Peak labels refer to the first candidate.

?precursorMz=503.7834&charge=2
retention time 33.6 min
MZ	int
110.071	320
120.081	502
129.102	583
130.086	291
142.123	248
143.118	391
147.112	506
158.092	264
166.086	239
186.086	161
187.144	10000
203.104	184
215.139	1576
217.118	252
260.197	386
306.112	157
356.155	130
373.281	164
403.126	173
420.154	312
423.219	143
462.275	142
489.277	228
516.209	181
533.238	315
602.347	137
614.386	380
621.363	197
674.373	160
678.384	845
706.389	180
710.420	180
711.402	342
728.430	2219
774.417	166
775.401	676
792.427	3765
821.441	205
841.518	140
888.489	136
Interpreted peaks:
y1	147.112
y2	260.197
y3	373.281
y5	621.363
y6	678.384
y7	792.427
b2	215.139
y1-H2O	129.102
y1-NH3	130.086
y6-CH4SO	614.386
y7-CH4SO	728.430
y7-H2O	774.417
y7-NH3	775.401
y8-CH4SO	841.518
y8-NH3	888.489
a2	187.144
GTM(ox) internal	306.112
NGTM(ox) internal	420.154
Assignment: TLNGTM(ox)ILK [almost certain, 99%]
PTMs: oxidation on M6
Molecular formula: C43H79N11O14S
Calculated mass: 1005.5529 Da
Mass error: -0.6 ppm
Share of listed intensity explained: 82%
Bond coverage: 6 of 8
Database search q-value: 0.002
Protein's organism: Homo sapiens

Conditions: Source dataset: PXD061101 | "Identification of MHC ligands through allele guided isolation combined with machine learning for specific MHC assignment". Organism(s): Homo sapiens. The study tests how the acetonitrile concentration used to elute MHC class I ligands from C18 cartridges changes which ligands are recovered, including modified peptides and allele-specific ligands. Immunoprecipitated MHC eluates from one cell line lysate were split and eluted with 5%, 20%, 35%, 50% acetonitrile or a sequential mix. The data also support a new MHC class I ligand prediction algorithm. Conditions of this sample: strain: LP-1; material: cell line MHC class I immunopeptides; extract: 35% acetonitrile C18 elution. Note that the peptides were measured with no protease digestion. Setup: Q Exactive, HCD.